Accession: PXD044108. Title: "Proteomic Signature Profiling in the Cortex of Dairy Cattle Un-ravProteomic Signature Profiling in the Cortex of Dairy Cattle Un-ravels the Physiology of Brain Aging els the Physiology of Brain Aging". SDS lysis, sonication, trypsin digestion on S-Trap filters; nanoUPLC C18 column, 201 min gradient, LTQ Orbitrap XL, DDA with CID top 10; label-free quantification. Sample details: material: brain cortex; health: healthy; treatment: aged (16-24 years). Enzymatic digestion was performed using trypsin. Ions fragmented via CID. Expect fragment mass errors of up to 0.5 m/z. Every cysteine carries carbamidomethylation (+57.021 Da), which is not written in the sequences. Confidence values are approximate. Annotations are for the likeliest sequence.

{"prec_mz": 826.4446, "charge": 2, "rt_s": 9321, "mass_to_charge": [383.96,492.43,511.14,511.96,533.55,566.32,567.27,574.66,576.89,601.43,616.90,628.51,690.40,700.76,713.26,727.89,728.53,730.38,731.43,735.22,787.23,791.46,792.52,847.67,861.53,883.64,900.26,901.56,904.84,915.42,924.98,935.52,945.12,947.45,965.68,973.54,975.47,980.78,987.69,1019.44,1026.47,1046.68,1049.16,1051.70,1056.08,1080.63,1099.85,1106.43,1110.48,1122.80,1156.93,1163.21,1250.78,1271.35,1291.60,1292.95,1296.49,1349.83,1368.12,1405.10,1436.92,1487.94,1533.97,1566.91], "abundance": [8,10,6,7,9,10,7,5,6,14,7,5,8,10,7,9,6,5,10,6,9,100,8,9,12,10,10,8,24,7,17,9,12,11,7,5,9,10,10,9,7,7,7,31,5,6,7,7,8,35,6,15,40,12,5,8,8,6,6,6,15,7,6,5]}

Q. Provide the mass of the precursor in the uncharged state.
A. By the relation M = (m/z − 1.00728) × 2, M is 1650.875 Da.

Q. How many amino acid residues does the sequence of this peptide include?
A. A total of 15 residues.

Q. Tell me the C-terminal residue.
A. The residue is lysine (K).

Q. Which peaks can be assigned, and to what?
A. 492.43 -> y4, 791.46 -> y7, 904.84 -> y8, 1051.70 -> y9, 1122.80 -> y10, 1250.78 -> y11, 1349.83 -> y12, 1436.92 -> y13, 601.43 -> b6, 861.53 -> b8, 1533.97 -> y14-NH3, 730.38 -> b7-H2O, 731.43 -> b7-NH3, 901.56 -> b9-NH3, 1487.94 -> b14-H2O, 792.52 -> y7 13C

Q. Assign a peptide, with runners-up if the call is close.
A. TNSVQAFLGLEMLTK [high, 99%]

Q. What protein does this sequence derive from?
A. Synaptojanin-1 (SYNJ1, O18964), residues 390 to 404.

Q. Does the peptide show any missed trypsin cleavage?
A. No missed sites.

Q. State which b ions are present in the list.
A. b6 and b8.